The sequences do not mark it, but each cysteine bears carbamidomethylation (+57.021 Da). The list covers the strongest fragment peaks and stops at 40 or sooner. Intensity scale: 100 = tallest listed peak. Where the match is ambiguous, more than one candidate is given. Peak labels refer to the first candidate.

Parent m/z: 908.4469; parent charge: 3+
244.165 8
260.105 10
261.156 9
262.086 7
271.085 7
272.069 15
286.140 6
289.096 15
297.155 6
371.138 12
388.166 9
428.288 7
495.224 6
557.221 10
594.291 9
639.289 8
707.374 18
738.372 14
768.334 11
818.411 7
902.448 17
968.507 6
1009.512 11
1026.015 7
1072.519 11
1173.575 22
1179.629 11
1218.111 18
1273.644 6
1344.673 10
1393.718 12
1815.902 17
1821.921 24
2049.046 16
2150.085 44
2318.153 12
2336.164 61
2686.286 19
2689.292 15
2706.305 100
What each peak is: 261.16 [y_2] | 639.29 [y_5] | 768.33 [y_6] | 1009.51 [y_8] | 1179.63 [y_10] | 1393.72 [y_12] | 1821.92 [y_16] | 2049.05 [y_18] | 2150.09 [y_19] | 2336.16 [y_20] | 1218.11 [y_21++] | 289.10 [b_2] | 388.17 [b_3] | 2318.15 [y_20-H2O] | 271.09 [b_2-H2O] | 272.07 [b_2-NH3] | 371.14 [b_3-NH3] | 557.22 [b_4-NH3] | 902.45 [precursor-H2O+++] | 260.11 [int. CV]
Top candidate: QCVWTNINEGKDVGLIKECAFNK
Assignment confidence: very strong, 99%
Other contenders: none found
Modifications: only the fixed ones
Molecular formula: C118H187N33O37S2
Theoretical neutral mass: 2722.3207 Da
Intensity explained: 52%
Backbone bonds with an ion: 11 of 22
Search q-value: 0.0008
Protein's organism: Nematostella vectensis

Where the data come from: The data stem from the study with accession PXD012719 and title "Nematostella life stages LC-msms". In terms of species, the sample is from Nematostella vectensis. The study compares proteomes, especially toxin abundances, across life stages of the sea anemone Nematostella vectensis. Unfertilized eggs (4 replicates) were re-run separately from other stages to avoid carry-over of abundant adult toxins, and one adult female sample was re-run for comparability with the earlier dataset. The digest was prepared with trypsin. The peptides were measured on Q Exactive. The peak lists were processed by MaxQuant, which moves fragments of known charge to their 1+ m/z.